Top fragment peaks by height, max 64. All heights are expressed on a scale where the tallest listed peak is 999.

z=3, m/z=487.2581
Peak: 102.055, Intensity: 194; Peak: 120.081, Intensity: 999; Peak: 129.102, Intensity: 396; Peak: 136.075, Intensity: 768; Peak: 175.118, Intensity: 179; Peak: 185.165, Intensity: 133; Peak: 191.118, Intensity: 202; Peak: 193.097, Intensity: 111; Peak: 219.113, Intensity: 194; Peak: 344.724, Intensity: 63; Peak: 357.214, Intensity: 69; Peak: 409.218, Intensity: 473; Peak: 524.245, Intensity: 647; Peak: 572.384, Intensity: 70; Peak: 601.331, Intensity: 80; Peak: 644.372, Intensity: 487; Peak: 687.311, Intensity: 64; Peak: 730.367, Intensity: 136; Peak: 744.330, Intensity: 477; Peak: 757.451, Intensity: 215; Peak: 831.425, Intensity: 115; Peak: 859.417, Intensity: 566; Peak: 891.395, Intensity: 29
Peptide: VLKDIFGYDSFR [99%]
Modified residues: none | Elemental formula: C69H102N16O19 | Precursor mass error: +1.2 ppm | Explained intensity: 58% | Bonds covered: 6 of 11 | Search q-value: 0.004 | Protein match: DNA helicase RecQ (recQ, Q88EE9) | Organism: Pseudomonas putida | Precursor neutral mass: 1458.752 Da | Order taken from the database: V1-I5, S10-F11
Ions assigned: {"immonium F": 120.08, "immonium Y": 136.08, "y4": 524.25, "y6": 744.33, "y3": 409.22, "y1": 175.12, "a2": 185.17, "LKD internal": 357.21, "y5": 687.31, "y7": 891.40}

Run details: Organism(s): Pseudomonas putida KT2440. Recorded for this sample: strain: PaW85 (KT2440 isogenic); material: whole cells; genotype: wild type; medium: M9 glucose + casamino acids; time: mid-log phase. The protein sample was treated with trypsin for digestion. MS instrument: LTQ Orbitrap XL.